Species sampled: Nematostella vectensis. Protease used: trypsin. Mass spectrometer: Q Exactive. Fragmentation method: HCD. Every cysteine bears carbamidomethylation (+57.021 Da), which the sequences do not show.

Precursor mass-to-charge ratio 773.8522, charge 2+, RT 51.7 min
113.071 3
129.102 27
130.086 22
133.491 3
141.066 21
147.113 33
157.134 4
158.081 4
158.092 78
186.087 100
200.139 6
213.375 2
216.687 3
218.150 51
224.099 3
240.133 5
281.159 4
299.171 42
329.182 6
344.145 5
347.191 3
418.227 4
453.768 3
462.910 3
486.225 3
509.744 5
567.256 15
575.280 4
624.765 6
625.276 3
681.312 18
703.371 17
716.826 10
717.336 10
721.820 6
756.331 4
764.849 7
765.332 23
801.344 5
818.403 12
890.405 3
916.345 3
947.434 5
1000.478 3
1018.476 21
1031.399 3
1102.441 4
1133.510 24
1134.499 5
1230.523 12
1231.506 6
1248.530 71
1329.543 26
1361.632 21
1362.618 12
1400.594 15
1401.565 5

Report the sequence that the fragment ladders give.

Charge 2+ and m/z 773.8522 put the neutral mass of the precursor at 1545.690 Da.

y series, read from the C-terminus, starting from water plus a proton (19.018):
y1 147.113: +128.095 = K
y2 218.150: +71.037 = A
y3 347.191: +129.041 = E
y4 418.227: +71.036 = A
y6 703.371: +285.144 = a mass that would fit E + R, or V + W
y7 818.403: +115.032 = D
y8 947.434: +129.031 = E
y9 1018.476: +71.042 = A
y10 1133.510: +115.034 = D
y11 1248.530: +115.020 = D
y12 1361.632: +113.102 = L/I
Remaining mass between the last y ion and MH+: 185.07 = a mass that would fit A + N, or G + Q

Here is the b series, read from the N-terminus and starting from a proton (1.007):
b2 186.087: +185.080 = a mass that would fit A + N, or G + Q
b3 299.171: +113.084 = L/I
b? 1329.543: +1030.372 = a gap (residues unknown)
b? 1400.594: +71.051 = A
Last b ion to whole peptide (MH+, less water): 128.09 = K

The steps fix [gap 185.080]LDDAED[gap 285.144]AEAK, where a mass stands for residues that they leave open. Each L may be isoleucine.

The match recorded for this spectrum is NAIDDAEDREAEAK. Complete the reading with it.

- NA: calculated 185.080, observed 185.080
- RE: calculated 285.144, observed 285.144
Total: 1545.691 Da calculated, 1545.690 Da from the precursor.

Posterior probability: 99%
Interpreted peaks: 129.102 (y1-18), 130.086 (y1-17), 147.113 (y1), 158.092 (a2), 186.087 (b2), 200.139 (y2-18), 218.150 (y2), 281.159 (b3-18), 299.171 (b3), 329.182 (y3-18), 344.145 (internal IDD), 347.191 (y3), 418.227 (y4), 509.744 (y9^2), 567.256 (y10^2), 624.765 (y11^2), 681.312 (y12^2), 703.371 (y6), 716.826 (y13^2), 764.849 (prec-18^2), 765.332 (prec-17^2), 818.403 (y7), 947.434 (y8), 1000.478 (y9-18), 1018.476 (y9), 1133.510 (y10), 1230.523 (y11-18), 1231.506 (y11-17), 1248.530 (y11), 1329.543 (b12), 1361.632 (y12), 1400.594 (b13)